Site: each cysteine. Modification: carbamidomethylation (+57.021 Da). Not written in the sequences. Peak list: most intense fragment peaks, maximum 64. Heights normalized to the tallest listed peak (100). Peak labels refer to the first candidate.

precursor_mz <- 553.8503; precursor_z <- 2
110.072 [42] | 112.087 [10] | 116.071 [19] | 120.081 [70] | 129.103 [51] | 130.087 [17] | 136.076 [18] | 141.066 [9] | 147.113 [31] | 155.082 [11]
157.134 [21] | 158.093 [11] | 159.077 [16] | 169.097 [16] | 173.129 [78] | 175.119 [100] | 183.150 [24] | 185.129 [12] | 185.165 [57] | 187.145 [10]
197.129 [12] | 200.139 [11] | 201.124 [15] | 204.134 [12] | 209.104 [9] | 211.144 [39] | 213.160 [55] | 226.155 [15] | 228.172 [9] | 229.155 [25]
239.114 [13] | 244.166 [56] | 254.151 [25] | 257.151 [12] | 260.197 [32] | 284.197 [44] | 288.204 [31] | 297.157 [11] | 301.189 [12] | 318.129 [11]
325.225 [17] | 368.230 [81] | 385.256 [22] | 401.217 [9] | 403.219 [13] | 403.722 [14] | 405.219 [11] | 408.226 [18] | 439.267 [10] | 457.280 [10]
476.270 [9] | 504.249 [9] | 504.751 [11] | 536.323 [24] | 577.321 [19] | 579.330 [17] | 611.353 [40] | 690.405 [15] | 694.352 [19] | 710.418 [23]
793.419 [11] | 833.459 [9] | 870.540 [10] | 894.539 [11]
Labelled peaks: [(147.113, "y1 +K"), (204.134, "y2 +G"), (457.280, "y5 +PGV"), (611.353, "y7 +GP"), (710.418, "y8 +V"), (894.539, "y10 +AI"), (213.160, "b2 +LV"), (284.197, "b3 +A"), (129.103, "y1-H2O"), (130.087, "y1-NH3"), (439.267, "y10-NH3(2+)"), (185.165, "a2"), (254.151, "internal VGP"), (408.226, "internal PPGVG")]
ID: LVAIVGPPGVGK
Estimated probability: 0.99
Modifications: none
Elemental formula: C52H91N13O13
Theoretical neutral mass: 1105.6859 Da
Explained intensity: 27%
Bond coverage: 7 of 11
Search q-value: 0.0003

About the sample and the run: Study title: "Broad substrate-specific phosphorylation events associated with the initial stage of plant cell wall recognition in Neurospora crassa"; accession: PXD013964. The sample was taken from Neurospora crassa. The sample: strain: FGSC 2489; genotype: wild type; medium: Vogel's salts, pre-grown on 2% sucrose; treatment: D-xylose; dose: 2 mM; time: 2 minute. The proteins were cleaved with trypsin. For these measurements the instrument was Q Exactive.